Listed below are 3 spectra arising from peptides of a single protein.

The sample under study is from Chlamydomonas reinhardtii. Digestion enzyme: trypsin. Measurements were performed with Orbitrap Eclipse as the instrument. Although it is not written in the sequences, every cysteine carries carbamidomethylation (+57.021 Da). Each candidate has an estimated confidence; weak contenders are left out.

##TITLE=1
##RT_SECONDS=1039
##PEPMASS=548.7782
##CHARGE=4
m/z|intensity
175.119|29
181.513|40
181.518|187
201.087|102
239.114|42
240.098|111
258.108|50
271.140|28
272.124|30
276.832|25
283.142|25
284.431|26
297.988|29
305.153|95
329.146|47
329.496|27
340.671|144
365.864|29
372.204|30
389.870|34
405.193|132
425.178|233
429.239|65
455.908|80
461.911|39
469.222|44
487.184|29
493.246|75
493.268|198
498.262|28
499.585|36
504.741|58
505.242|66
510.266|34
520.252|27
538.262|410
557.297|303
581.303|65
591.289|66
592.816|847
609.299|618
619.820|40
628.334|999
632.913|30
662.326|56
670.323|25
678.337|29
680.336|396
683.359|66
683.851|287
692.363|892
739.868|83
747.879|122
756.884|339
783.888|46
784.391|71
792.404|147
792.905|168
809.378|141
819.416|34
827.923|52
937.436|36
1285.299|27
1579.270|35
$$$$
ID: HTDALAAEQAAQQQQAAQRR
Est. probability: 0.99
Fragment annotation:
175.119,y1
201.087,int. AE
239.114,b2
240.098,int. EQ-H2O
258.108,int. EQ
271.140,int. QAA
272.124,int. AAE
305.153,b6^2
329.146,int. AEQ
340.671,b7^2
405.193,b8^2
425.178,b4
429.239,y7^2
461.911,y12^3
469.222,b9^2
493.268,y8^2
504.741,b10^2
505.242,b10^2 13C
510.266,a5
520.252,b5-H2O
538.262,b5
557.297,y9^2
581.303,a6
591.289,b6-H2O
592.816,y10^2
609.299,b6
619.820,y11-NH3^2
628.334,y11^2
662.326,b7-H2O
680.336,b7
683.851,y12-NH3^2
692.363,y12^2
747.879,y13-H2O^2
756.884,y13^2
783.888,y14-NH3^2
784.391,y14-NH3^2 13C
792.404,y14^2
792.905,y14^2 13C
809.378,b8
819.416,y15-NH3^2
827.923,y15^2
937.436,b9

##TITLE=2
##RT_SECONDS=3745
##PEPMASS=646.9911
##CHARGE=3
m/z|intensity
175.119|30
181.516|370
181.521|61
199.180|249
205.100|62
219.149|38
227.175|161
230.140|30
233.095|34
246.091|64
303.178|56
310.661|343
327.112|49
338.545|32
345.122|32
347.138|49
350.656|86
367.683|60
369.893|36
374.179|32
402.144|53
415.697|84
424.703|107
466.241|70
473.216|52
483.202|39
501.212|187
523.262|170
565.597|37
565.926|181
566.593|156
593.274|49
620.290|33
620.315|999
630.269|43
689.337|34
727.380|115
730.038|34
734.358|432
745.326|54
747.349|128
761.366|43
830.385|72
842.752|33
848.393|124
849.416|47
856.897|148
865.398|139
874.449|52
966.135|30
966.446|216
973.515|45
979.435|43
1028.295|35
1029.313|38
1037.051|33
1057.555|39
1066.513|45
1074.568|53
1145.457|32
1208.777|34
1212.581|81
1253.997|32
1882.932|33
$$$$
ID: LLPSCGVFVTMNPGYAGR
Est. probability: 0.99
Fragment annotation:
175.119,y1
199.180,a2
205.100,int. TM-CO
227.175,b2
233.095,int. TM
246.091,int. MN
303.178,y3
310.661,y6^2
327.112,int. PSC-H2O
345.122,int. PSC
347.138,int. TMN
367.683,y7^2
402.144,int. PSCG
466.241,y4
501.212,int. PSCGV
523.262,y5
620.315,y6
727.380,b7
734.358,y7
856.897,y16^2
865.398,y8
874.449,b8
966.446,y9
973.515,b9
1074.568,b10
1212.581,y11

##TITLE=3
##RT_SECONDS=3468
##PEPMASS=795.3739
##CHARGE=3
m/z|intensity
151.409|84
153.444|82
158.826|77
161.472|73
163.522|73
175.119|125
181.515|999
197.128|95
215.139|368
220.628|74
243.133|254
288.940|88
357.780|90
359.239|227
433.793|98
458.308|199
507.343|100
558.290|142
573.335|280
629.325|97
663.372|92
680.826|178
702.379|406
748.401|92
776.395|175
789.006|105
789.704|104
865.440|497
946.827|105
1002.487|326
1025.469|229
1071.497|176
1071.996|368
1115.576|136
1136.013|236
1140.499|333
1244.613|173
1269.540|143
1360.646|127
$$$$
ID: LEETRFPELEDCYEDVALR
Est. probability: 0.99
Fragment annotation:
175.119,y1
215.139,a2
243.133,b2
359.239,y3
458.308,y4
558.290,b9^2
573.335,y5
629.325,b5
702.379,y6
748.401,a6
776.395,b6
789.704,precursor-NH3^3
865.440,y7
1002.487,b8
1025.469,y8
1071.497,y17^2
1071.996,y17^2 13C
1115.576,b9
1136.013,y18^2
1140.499,y9
1244.613,b10
1269.540,y10

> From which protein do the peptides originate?
AAA+ ATPase domain-containing protein (CHLRE_06g265950v5, A0A2K3DN16).